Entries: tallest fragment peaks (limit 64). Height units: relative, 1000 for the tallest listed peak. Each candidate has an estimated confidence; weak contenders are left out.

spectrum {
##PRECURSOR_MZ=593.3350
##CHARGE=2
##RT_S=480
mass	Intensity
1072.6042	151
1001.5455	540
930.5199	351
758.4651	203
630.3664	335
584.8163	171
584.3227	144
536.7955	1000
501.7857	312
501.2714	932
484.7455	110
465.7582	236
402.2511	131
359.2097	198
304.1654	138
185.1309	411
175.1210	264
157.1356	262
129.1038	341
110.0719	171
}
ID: IAAGDKEVINR
Conf.: almost certain, 99%
Competing matches: none found
Mods: none
Elemental formula: C50H88N16O17
Precursor mass error: +3.5 ppm
Explained intensity: 80%
Bond coverage: 7 of 10
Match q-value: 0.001
Protein: Nucleotidyltransferase family protein (DEACI_1274, A0A8S0WWZ5)
Residues: 161-171
Protein's organism: Acididesulfobacillus acetoxydans
Precursor neutral mass: 1184.655 Da
Order not shown by the fragments: G4-D5, E7-V8, I9-N10
Ion assignments:
ion	m/z
a(2)	157.1356
y(1)	175.1210
b(2)	185.1309
y(3)	402.2511
y(8)²⁺	465.7582
y(9)²⁺	501.2714
y(10)²⁺	536.7955
parent-H2O²⁺	584.3227
parent-NH3²⁺	584.8163
y(5)	630.3664
y(6)	758.4651
y(8)	930.5199
y(9)	1001.5455
y(10)	1072.6042

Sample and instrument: The biological source of the sample is Acididesulfobacillus acetoxydans. Sample conditions: strain: DSM 29876; material: cells; medium: anoxic basal medium with glycerol and yeast extract; time: mid-exponential phase; treatment: nitrate as electron acceptor (20 mM nitrate). Protease used: trypsin. Recorded with HCD fragmentation (instrument: Orbitrap Exploris 480).